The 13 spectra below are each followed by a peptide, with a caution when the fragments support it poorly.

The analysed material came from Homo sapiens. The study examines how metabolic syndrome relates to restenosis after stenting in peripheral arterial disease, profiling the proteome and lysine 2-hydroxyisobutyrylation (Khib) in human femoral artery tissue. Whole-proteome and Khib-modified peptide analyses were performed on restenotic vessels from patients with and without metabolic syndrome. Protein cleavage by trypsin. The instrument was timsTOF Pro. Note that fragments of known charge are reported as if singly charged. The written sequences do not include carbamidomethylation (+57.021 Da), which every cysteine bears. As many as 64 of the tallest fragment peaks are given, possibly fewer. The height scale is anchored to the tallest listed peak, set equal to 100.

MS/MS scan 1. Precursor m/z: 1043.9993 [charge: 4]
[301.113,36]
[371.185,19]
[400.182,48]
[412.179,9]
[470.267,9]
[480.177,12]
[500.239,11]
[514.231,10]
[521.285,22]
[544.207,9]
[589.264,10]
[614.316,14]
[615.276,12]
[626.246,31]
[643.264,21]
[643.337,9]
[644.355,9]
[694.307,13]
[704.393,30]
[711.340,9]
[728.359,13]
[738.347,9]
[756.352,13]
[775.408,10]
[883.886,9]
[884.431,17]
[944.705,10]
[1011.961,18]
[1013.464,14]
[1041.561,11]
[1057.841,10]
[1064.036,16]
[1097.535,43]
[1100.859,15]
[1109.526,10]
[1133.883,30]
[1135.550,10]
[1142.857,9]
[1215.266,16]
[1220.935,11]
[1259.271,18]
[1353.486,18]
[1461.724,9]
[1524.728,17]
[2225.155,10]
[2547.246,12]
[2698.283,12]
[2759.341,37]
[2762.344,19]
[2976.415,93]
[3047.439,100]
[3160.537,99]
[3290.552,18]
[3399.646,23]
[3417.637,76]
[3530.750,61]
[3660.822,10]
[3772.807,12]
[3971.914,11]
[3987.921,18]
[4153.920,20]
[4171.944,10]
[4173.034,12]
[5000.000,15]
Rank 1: NADVNELQEIASEPDSTHVYNVAEFDLMHTVVESLTR
Reliability: 90%
Residues whose order the peaks leave open: N1-A2, Q8-E9, S12-M28, H29-V31, V32-R37
Identified fragments:
301.113	b3
400.182	b4
514.231	b5
521.285	y9(2+)
615.276	a6
626.246	b6-NH3
643.264	b6
704.393	y6
728.359	a7
738.347	b7-H2O
756.352	b7
1013.464	b9
1041.561	y9
1109.526	b10-NH3
2976.415	y26
3047.439	y27
3160.537	y28
3399.646	y30-H2O
3417.637	y30
3530.750	y31
3987.921	y35

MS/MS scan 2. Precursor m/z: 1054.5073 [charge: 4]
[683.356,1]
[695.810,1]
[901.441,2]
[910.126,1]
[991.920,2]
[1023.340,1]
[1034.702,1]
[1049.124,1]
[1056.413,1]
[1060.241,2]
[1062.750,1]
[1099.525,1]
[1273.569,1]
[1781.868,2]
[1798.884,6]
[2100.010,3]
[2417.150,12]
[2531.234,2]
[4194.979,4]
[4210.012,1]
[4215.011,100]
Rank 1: TPFVTHPGYDTGNGIQLPGTSGQQPSVGQQMIFEEHGFR
Reliability: 60%
Identified fragments:
683.356	b6
1099.525	b22(2+)
1273.569	b12
1781.868	b17-NH3
1798.884	b17
2417.150	y22
4215.011	precursor

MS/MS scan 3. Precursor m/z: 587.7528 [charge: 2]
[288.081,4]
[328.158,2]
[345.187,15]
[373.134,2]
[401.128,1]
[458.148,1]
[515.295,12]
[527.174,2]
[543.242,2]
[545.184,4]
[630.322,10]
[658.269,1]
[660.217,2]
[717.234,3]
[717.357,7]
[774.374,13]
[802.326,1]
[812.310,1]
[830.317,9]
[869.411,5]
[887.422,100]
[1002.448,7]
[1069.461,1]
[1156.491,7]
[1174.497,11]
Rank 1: unknown

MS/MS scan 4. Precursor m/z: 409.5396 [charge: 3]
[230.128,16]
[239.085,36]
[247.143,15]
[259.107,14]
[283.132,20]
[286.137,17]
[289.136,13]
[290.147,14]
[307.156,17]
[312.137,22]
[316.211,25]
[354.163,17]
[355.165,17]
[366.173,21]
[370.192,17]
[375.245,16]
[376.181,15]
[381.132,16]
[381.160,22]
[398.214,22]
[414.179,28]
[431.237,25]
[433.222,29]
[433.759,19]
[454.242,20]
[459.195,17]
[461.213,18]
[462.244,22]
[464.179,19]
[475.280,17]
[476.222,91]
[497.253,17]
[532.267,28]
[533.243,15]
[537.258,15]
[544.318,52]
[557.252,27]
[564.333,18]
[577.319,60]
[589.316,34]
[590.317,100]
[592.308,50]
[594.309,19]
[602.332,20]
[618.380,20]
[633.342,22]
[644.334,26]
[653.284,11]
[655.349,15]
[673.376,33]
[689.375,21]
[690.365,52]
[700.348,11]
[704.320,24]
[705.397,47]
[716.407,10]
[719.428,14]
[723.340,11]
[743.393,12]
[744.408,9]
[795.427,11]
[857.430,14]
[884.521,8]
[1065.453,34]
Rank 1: no peptide assigned

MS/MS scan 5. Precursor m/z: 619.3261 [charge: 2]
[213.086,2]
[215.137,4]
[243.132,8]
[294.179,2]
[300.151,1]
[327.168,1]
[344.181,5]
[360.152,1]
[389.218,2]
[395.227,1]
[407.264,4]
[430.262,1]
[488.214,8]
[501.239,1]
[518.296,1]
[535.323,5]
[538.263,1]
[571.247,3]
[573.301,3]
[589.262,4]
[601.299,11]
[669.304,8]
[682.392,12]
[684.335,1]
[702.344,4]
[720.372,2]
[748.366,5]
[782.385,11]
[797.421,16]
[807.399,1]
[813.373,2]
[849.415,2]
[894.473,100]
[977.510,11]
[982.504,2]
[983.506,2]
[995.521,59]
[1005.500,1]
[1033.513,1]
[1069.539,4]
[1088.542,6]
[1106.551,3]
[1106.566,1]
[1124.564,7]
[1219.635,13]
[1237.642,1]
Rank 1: no confident match

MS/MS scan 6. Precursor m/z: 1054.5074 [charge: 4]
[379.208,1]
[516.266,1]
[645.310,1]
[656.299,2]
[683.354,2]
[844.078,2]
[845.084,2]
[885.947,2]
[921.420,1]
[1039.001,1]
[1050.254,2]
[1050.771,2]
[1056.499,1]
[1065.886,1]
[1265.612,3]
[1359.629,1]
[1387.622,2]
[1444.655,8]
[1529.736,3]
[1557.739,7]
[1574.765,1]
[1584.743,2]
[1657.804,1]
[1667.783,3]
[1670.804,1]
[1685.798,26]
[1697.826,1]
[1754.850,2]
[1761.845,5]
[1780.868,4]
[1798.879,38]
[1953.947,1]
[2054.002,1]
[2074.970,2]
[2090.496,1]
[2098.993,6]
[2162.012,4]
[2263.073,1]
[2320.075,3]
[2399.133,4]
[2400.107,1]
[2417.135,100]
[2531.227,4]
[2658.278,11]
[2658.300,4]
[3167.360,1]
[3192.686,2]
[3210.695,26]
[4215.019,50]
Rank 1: TPFVTHPGYDTGNGIQLPGTSGQQPSVGQQMIFEEHGFR
Reliability: 90%
Residues whose order the peaks leave open: T1-H6, P7-N13, G22-Q24, P25-I32, F33-E34, G37-R39
Identified fragments:
379.208	y3
516.266	y4
645.310	y5
683.354	b6
844.078	y23(3+)
921.420	y7
1050.254	precursor-NH3(4+)
1265.612	y23(2+)
1359.629	a13
1387.622	b13
1444.655	b14
1529.736	a15
1557.739	b15
1657.804	a16
1667.783	b16-H2O
1685.798	b16
1761.845	y15
1780.868	b17-H2O
1798.879	b17
2054.002	b20
2074.970	y18
2162.012	y19
2263.073	y20
2320.075	y21
2399.133	y22-H2O
2400.107	y22-NH3
2417.135	y22
2658.278	y24
4215.019	precursor

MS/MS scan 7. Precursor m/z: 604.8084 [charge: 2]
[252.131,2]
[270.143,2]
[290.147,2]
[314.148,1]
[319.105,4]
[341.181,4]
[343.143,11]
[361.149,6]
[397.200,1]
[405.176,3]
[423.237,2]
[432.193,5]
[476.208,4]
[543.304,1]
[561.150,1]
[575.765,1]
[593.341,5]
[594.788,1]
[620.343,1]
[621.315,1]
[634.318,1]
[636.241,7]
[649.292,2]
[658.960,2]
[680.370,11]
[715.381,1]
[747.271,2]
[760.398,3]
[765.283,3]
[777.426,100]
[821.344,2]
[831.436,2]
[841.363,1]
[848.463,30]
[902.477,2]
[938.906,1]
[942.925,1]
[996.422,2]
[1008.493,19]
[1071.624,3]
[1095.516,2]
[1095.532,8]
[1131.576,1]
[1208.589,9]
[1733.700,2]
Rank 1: M[+15.9949]AAAAVVEFQR
Reliability: 40%
Identified fragments:
343.143	b4-H2O
361.149	b4
405.176	internal EFQ
432.193	b5
760.398	y6-NH3
777.426	y6
831.436	y7-NH3
848.463	y7
902.477	y8-NH3

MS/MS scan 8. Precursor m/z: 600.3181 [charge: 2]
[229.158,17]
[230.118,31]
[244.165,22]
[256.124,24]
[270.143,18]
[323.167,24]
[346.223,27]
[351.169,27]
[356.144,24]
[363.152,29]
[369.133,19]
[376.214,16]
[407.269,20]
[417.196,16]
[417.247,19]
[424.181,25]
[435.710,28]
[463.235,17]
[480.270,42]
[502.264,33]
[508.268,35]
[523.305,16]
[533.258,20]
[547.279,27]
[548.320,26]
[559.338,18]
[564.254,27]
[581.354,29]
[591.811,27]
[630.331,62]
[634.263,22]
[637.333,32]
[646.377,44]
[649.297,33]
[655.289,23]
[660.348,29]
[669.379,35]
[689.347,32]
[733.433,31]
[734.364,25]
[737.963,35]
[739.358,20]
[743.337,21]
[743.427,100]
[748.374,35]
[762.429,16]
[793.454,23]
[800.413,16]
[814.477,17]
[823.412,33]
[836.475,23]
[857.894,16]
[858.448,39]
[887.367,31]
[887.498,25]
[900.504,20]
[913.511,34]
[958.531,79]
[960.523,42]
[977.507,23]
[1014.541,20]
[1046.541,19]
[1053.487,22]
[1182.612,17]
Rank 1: not identified

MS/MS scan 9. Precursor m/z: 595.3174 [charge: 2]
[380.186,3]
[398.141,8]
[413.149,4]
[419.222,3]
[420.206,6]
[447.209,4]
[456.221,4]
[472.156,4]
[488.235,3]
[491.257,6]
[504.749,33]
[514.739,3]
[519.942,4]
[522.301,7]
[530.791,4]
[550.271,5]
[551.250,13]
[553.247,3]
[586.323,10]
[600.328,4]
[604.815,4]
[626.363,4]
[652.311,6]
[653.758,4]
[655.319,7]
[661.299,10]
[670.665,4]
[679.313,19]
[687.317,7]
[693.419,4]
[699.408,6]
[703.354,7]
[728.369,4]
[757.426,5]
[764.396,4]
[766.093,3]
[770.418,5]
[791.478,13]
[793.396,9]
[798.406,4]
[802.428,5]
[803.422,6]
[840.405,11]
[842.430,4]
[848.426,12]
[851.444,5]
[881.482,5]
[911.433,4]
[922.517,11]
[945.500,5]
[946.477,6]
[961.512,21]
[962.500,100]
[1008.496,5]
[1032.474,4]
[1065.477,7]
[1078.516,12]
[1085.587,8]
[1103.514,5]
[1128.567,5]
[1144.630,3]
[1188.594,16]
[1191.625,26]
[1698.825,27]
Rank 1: unidentified

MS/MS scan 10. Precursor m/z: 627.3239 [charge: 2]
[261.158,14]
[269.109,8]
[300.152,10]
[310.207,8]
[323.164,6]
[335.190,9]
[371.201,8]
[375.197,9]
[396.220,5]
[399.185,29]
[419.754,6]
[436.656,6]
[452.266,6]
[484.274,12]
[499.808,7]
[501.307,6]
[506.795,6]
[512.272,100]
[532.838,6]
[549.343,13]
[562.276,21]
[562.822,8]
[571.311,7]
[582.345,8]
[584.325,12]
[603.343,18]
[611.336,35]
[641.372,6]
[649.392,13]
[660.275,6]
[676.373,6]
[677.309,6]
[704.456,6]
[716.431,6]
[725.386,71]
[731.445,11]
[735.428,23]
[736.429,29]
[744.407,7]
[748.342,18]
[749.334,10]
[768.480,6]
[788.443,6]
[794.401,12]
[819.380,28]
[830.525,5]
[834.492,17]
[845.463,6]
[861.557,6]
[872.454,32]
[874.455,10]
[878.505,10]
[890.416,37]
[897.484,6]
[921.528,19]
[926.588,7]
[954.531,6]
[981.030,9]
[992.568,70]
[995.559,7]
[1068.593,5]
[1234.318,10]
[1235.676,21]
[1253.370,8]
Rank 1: none found

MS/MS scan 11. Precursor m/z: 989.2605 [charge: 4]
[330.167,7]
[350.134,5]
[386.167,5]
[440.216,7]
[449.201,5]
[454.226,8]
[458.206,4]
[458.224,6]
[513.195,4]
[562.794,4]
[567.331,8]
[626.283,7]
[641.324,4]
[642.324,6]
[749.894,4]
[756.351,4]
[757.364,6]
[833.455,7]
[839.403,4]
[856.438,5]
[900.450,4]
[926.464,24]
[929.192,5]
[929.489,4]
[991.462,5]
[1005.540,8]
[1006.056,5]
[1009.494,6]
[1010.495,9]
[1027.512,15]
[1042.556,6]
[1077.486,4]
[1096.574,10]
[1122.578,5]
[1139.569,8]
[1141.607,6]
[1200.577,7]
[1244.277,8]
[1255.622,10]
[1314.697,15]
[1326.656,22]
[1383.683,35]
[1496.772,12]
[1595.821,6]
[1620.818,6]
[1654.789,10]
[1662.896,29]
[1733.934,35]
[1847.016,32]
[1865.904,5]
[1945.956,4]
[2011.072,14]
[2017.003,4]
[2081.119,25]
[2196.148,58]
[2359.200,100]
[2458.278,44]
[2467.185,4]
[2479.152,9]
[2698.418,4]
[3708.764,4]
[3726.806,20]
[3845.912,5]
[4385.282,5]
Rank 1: AIAANEADAVTLDAGLVYDAYLAPNNLKPVVAEFYGSK
Reliability: 90%
Residues whose order the peaks leave open: A1-A7, A9-V10, L12-D13, P24-K28, P29-V30, V31-K38
Identified fragments:
330.167	internal TLD
350.134	internal YDA
386.167	internal AANE
567.331	internal PNNLK
641.324	b7
756.351	b8
900.450	y8
926.464	b10
1005.540	y18(2+)
1009.494	b11-H2O
1027.512	b11
1096.574	y10
1122.578	b12-H2O
1255.622	b13
1314.697	y24(2+)
1326.656	b14
1383.683	b15
1496.772	b16
1595.821	b17
1662.896	y15
1733.934	y16
1847.016	y17
2081.119	y19
2196.148	y20
2359.200	y21
2458.278	y22

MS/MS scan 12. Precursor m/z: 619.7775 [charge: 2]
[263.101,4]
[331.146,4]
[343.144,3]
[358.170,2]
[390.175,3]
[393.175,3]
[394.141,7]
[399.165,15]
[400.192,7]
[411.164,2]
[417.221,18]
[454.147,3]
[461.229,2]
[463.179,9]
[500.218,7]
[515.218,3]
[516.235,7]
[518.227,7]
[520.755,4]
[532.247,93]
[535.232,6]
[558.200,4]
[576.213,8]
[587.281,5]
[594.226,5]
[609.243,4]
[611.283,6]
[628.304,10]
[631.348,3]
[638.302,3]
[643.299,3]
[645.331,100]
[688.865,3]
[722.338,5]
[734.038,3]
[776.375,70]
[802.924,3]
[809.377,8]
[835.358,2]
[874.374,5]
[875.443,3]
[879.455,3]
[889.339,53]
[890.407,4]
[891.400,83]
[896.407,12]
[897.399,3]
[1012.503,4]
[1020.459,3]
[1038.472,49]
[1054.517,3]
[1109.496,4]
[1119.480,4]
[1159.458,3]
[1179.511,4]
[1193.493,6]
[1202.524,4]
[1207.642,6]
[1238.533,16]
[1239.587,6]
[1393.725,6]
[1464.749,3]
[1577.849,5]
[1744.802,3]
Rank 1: unknown

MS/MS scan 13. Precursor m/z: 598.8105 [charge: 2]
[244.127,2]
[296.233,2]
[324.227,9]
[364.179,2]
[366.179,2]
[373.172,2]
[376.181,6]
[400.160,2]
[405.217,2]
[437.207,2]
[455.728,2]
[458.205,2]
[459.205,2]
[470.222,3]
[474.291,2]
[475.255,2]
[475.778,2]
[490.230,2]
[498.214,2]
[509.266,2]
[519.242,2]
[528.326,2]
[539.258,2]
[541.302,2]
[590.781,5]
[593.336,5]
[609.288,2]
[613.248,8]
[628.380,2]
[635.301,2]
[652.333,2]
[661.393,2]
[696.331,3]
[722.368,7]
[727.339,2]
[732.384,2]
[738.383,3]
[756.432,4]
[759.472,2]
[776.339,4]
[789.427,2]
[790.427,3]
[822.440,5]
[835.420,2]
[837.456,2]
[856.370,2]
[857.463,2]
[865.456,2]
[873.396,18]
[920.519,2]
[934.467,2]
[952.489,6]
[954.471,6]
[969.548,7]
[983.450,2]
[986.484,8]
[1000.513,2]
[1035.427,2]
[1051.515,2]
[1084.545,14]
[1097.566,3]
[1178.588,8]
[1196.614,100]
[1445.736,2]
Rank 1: unassigned